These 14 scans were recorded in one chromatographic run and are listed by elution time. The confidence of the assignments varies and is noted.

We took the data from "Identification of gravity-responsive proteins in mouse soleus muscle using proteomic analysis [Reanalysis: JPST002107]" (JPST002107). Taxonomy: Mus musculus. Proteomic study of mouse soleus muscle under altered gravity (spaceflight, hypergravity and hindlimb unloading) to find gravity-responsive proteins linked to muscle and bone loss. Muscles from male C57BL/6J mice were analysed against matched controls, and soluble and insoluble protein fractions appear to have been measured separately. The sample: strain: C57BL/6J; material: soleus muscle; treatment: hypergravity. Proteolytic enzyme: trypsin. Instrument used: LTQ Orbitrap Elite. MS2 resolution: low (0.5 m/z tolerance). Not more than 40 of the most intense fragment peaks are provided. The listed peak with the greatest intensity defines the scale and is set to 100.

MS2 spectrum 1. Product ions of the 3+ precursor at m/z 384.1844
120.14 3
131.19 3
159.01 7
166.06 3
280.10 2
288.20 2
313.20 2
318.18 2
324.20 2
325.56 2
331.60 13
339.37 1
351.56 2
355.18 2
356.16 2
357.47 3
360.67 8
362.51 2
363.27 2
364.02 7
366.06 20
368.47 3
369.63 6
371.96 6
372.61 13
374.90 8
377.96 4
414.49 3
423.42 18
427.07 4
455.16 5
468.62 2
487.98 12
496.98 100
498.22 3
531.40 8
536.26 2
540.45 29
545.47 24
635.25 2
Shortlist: {"ASFN(+0.98)HFDRR": 0.90}
Annotation: 366.06: y5^2+ | 423.42: y6^2+ | 496.98: y7^2+ | 331.60: y7^3+ | 540.45: y8^2+ | 360.67: y8^3+ | 159.01: b2 | 487.98: y7-H2O^2+ | 131.19: a2 | 120.14: Imm-F

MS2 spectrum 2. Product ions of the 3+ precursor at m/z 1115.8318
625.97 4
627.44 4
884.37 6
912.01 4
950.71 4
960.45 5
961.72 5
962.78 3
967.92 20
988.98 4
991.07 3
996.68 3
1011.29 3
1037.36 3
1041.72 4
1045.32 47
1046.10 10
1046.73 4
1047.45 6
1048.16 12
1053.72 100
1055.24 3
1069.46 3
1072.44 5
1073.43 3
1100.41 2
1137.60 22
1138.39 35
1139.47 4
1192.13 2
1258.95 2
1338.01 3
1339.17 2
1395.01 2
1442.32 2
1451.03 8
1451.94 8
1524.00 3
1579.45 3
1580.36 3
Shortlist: {"GM(+15.99)P(+15.99)GSP(+15.99)GGPGNDGKPGP(+15.99)P(+15.99)GSQGESGRP(+15.99)GP(+15.99)PGPSGPR": 0.10, "GM(+15.99)P(+15.99)GSP(+15.99)GGPGNDGKPGP(+15.99)P(+15.99)GSQGESGRPGP(+15.99)P(+15.99)GPSGPR": 0.10, "GM(+15.99)P(+15.99)GSP(+15.99)GGPGNDGKP(+15.99)GPP(+15.99)GSQGESGRP(+15.99)GP(+15.99)PGPSGPR": 0.05, "GM(+15.99)P(+15.99)GSP(+15.99)GGPGNDGKP(+15.99)GPP(+15.99)GSQGESGRPGP(+15.99)P(+15.99)GPSGPR": 0.05}
Annotation (top candidate): 625.97: y13^2+ | 967.92: y20^2+ | 996.68: y21^2+ | 1045.32: y22^2+ | 1137.60: y24^2+ | 1072.44: b12 | 1048.16: y34^3+ or b23^2+ | 1073.43: b12 M+1

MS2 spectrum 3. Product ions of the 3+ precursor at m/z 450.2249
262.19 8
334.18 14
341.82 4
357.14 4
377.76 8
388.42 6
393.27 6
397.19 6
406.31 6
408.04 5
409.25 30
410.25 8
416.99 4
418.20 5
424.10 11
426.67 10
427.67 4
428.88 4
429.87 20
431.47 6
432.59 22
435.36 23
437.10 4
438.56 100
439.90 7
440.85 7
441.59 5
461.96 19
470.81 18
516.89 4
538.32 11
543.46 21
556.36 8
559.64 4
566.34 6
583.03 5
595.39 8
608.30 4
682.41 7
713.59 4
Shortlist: {"GRLQTE(-18.01)SGEFSR": 0.80}
Annotation: 262.19: y2 | 409.25: y3 | 538.32: y4 | 595.39: y5 | 682.41: y6 | 341.82: y6^2+ | 556.36: b5 | 334.18: b6^2+ | 377.76: b7^2+ | 406.31: b8^2+ | 470.81: b9^2+ | 461.96: b9-H2O^2+ | 410.25: y3 M+1

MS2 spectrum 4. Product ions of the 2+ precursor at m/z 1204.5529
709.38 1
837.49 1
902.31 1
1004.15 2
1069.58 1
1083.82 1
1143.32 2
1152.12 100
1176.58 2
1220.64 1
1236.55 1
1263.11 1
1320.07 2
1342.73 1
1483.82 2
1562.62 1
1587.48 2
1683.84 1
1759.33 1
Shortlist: no reliable match

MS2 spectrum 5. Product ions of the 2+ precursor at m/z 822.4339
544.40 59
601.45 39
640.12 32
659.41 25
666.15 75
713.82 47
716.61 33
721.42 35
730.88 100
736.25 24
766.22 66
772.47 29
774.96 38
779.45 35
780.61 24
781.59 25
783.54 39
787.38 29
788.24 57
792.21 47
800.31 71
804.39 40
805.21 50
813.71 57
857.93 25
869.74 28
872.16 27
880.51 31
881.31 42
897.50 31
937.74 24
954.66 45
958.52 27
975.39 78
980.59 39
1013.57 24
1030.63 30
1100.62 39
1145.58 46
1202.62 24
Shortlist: {"IAEK(+57.02)DEEIDQLKR": 0.45, "IAEKD(+57.02)EEIDQLKR": 0.15, "IAE(+57.02)KDEEIDQLKR": 0.05, "IAEKDEE(+57.02)IDQLKR": 0.05}
Annotation (top candidate): 544.40: y4 | 659.41: y5 | 772.47: y6 | 1030.63: y8 | 1145.58: y9 | 666.15: y10^2+ | 766.22: y12^2+ | 1100.62: b9 | 1013.57: y8-NH3 | 813.71: prec-H2O^2+

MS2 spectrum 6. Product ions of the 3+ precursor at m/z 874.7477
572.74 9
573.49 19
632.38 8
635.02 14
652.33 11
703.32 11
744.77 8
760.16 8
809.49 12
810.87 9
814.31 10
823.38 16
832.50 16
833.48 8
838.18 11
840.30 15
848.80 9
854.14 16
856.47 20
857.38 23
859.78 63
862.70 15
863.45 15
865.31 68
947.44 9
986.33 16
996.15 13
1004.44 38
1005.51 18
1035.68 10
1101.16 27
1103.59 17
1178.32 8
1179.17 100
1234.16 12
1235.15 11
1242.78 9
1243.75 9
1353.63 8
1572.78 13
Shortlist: {"HQGVMVGMGQKDC(+57.02)YVGDEAQSK(+42.05)R": 0.30, "HQGVMVGMGQK(+42.05)DC(+57.02)YVGDEAQSKR": 0.05}
Annotation (top candidate): 986.33: y17^2+ | 1035.68: y18^2+ | 1101.16: y19^2+ | 1179.17: y21^2+ | 652.33: b6 | 840.30: b8 | 635.02: b12^2+ | 857.38: y7-H2O | 1234.16: y22-H2O^2+ | 865.31: b16-H2O^2+ | 760.16: b21^3+ or y6 | 823.38: b8-NH3 or y22-H2O^3+

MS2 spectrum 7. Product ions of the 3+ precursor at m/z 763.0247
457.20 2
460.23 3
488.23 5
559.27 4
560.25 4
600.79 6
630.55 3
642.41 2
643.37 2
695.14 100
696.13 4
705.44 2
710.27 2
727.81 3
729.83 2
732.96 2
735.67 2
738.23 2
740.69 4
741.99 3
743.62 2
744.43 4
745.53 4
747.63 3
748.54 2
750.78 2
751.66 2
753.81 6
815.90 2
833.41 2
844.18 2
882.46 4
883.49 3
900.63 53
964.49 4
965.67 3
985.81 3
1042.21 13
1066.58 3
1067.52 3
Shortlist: {"GFP(+15.99)GLP(+15.99)GPSGEP(+15.99)GKQGPSGSSGER": 0.35}
Annotation: 900.63: y19^2+ | 1042.21: y22^2+ | 488.23: b5 | 727.81: b15^2+ | 695.14: y14^2+ or y22^3+

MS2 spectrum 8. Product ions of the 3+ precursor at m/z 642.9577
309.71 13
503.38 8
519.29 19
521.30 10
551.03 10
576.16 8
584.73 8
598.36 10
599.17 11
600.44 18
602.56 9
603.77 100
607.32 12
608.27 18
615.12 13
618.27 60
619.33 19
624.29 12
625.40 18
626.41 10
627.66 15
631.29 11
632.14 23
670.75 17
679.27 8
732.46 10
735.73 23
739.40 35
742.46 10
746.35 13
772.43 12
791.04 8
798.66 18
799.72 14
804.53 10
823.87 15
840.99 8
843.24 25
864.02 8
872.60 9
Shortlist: {"SPFPVHVAEAC(+57.02)NPN(+0.98)AC(+57.02)R": 0.40}
Annotation: 521.30: y4 | 618.27: y5 | 309.71: y5^2+ | 732.46: y6 | 632.14: y11^2+ | 798.66: y14^2+ | 598.36: b11^2+ | 503.38: y4-H2O | 746.35: b7-H2O | 619.33: y5 M+1

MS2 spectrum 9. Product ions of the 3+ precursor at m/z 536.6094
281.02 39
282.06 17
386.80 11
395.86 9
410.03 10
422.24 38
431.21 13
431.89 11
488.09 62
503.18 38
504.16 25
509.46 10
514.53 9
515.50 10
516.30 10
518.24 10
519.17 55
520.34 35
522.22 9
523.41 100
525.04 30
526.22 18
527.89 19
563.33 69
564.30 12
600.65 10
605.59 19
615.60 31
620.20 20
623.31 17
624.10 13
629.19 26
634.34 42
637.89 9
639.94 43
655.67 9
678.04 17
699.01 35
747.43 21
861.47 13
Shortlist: {"(+43.01)-M(+15.99)QKEITALAPSTMK": 0.30, "M(+15.99)QK(+43.01)EITALAPSTMK": 0.05}
Annotation (top candidate): 563.33: y5 | 634.34: y6 | 747.43: y7 | 410.03: y8^2+ | 395.86: b6^2+ | 861.47: b7 | 431.21: b7^2+ | 488.09: b8^2+ | 523.41: b9^2+ | 615.60: b11^2+ | 422.24: b7-H2O^2+ | 514.53: b9-H2O^2+ | 564.30: y5 M+1

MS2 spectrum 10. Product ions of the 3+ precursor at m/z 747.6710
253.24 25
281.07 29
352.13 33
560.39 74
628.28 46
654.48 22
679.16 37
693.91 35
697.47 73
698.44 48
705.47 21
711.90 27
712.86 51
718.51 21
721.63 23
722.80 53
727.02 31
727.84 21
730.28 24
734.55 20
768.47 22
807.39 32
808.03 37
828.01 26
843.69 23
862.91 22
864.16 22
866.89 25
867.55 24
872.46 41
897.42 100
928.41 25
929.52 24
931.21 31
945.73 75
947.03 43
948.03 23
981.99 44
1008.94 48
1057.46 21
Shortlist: {"C(+39.99)HAFEKEWIEC(+57.02)AHGIGGTR": 0.70}
Annotation: 560.39: y6 | 697.47: y7 | 768.47: y8 | 928.41: y9 | 1057.46: y10 | 679.16: y12^2+ | 807.39: y14^2+ | 945.73: y16^2+ | 654.48: y17^3+ | 281.07: b2 | 352.13: b3 | 628.28: b5 | 734.55: y13-H2O^2+ | 862.91: y15-H2O^2+

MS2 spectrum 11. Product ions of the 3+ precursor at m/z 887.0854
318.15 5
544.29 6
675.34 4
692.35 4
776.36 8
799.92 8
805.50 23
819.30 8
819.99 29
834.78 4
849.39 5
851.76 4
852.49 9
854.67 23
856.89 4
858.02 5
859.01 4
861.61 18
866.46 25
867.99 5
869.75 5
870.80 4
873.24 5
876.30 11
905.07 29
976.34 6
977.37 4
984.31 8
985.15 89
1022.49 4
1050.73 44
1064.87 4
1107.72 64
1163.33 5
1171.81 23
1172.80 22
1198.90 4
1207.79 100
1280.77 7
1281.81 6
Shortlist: {"VFAENMC(+57.02)GLSEDATMTK(+57.02)ESAVIAK": 0.10, "VFAENMC(+57.02)GLSEDATM(+57.02)TKESAVIAK": 0.10, "VFAENMC(+57.02)GLSED(+57.02)ATMTKESAVIAK": 0.05, "VFAENMC(+57.02)GLSEDATMTKE(+57.02)SAVIAK": 0.05}
Annotation (top candidate): 819.30: y15^2+ | 876.30: y16^2+ | 1171.81: y21^2+ | 805.50: y22^3+ | 1280.77: y23^2+ | 318.15: b3 | 692.35: b6 | 852.49: b7 | 1022.49: b9 | 544.29: b5-NH3 | 675.34: b6-NH3

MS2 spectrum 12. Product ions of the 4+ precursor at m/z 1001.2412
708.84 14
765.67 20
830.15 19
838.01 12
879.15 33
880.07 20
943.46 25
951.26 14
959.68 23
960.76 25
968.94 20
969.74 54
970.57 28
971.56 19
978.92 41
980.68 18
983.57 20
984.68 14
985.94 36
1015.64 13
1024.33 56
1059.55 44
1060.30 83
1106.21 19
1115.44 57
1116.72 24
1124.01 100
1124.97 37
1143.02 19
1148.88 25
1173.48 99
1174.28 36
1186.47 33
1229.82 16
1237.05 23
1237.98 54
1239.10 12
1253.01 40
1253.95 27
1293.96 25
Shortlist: {"M(+15.99)VSLLQEKN(+0.98)DLQLQVQAEQDNLADAEERC(+57.02)DQLIK": 0.35, "M(+15.99)VSLLQ(+0.98)EKNDLQLQVQAEQDNLADAEERC(+57.02)DQLIK": 0.15, "M(+15.99)VSLLQEKNDLQLQVQAEQ(+0.98)DNLADAEERC(+57.02)DQLIK": 0.15, "M(+15.99)VSLLQEKNDLQLQVQAEQDN(+0.98)LADAEERC(+57.02)DQLIK": 0.10}
Annotation (top candidate): 838.01: y14^2+ | 959.68: y16^2+ | 1024.33: y17^2+ | 1059.55: y18^2+ | 1124.01: y19^2+ | 1173.48: y20^2+ | 1237.05: y21^2+ | 1293.96: y22^2+ | 1253.01: y32^3+ | 708.84: b12^2+ | 765.67: b13^2+ | 879.15: b15^2+ | 978.92: b17^2+ | 943.46: y24^3+ or b16^2+

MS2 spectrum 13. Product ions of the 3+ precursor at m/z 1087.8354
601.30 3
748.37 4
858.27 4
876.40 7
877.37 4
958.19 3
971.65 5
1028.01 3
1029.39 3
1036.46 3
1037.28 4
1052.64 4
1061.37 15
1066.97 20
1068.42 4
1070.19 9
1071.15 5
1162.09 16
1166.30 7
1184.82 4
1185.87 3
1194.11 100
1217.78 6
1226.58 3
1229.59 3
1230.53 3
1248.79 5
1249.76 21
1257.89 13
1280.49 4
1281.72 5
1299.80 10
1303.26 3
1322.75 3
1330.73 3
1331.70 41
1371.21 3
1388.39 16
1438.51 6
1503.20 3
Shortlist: {"C(+57.02)PETLFQPSFIGM(+15.99)ESAGIH(+57.02)ETTYNSIMK": 0.15, "C(+57.02)PETLFQPSFIGM(+15.99)ESAGIHE(+57.02)TTYNSIMK": 0.05, "C(+57.02)PETLFQPSFIGM(+15.99)ESAGIHETTYNSIM(+57.02)K": 0.05, "C(+57.02)PETLFQPSFIGMESAGIHE(+57.02)TTYNSIM(+15.99)K": 0.05}
Annotation (top candidate): 1280.49: y10 | 971.65: y17^2+ | 1028.01: y18^2+ | 1257.89: y22^2+ | 1438.51: y25^2+ | 601.30: b5 | 748.37: b6 | 876.40: b7 | 1068.42: y9-H2O | 877.37: b7 M+1

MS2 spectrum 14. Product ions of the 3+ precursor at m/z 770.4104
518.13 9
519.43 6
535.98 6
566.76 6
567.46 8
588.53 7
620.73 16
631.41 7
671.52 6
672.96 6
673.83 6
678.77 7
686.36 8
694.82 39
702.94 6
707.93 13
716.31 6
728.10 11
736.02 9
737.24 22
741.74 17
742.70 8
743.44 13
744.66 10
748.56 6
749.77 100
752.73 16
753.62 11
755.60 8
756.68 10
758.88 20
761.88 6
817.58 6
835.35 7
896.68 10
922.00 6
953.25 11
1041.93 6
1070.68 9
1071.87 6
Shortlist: {"LDLAGRDLTDYLM(+15.99)K(+57.02)ILTER": 0.35}
Annotation: 631.41: y5 | 620.73: y9^2+ | 694.82: y17^3+ | 1070.68: b10 | 535.98: b10^2+ | 896.68: b15^2+ | 953.25: b16^2+ | 1071.87: b10 M+1